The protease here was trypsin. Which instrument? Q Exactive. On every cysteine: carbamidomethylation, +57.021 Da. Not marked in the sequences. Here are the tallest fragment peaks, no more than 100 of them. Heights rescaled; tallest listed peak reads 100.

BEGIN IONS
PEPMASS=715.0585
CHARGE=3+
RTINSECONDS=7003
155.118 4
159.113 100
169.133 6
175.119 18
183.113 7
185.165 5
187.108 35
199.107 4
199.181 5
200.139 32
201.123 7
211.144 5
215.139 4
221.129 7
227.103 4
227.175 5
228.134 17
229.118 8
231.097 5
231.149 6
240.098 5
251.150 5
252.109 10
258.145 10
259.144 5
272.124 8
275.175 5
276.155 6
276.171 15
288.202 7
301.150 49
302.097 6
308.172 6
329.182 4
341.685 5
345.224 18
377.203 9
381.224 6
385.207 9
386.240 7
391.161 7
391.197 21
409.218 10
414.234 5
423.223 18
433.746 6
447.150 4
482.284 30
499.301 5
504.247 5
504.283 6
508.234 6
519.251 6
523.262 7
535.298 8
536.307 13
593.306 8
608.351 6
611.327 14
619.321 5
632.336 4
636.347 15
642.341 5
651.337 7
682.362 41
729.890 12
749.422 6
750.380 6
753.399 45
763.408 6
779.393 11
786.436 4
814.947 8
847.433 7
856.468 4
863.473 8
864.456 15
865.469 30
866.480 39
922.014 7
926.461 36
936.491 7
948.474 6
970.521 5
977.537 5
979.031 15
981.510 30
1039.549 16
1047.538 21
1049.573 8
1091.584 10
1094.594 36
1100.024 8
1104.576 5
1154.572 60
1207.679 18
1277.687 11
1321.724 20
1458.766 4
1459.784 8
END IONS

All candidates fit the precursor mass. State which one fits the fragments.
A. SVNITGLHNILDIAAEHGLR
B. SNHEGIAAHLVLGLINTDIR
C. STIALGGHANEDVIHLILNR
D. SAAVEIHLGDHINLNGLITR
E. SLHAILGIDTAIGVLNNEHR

A, peptide SVNITGLHNILDIAAEHGLR. b and y ions with a match: 27 for A, 3 for B, 1 for C, 3 for D and 3 for E.

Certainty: 99%
Peak annotations: 159.113 is a2; 301.150 is b3; 753.399 is y7; 682.362 is y6; 866.480 is y8; 1094.594 is y10; 187.108 is b2; 200.139 is internal-NI-CO; 482.284 is y4; 865.469 is y16(2+); 981.510 is y9; 1321.724 is y12; 1207.679 is y11; 345.224 is y3; 175.119 is y1; 228.134 is internal-NI; 979.031 is y18(2+); 611.327 is y5; 729.890 is y13(2+); 1277.687 is b12; 409.218 is internal-TGLH; 252.109 is internal-HN; 385.207 is internal-IAAE; 377.203 is y7(2+); 814.947 is y15(2+); 229.118 is internal-LD; 272.124 is internal-AAE; 1049.573 is b10; 922.014 is y17(2+); 386.240 is a4; 201.123 is internal-LD-CO; 936.491 is b9; 288.202 is y2; 433.746 is y8(2+); 308.172 is internal-GLH; 414.234 is b4; 227.175 is internal-IL; 251.150 is internal-LH; 341.685 is y6(2+); 970.521 is y18-NH3(2+); 199.181 is internal-IL-CO; 329.182 is internal-NIT; 786.436 is y14(2+); 215.139 is internal-IT; 856.468 is y16-H2O(2+)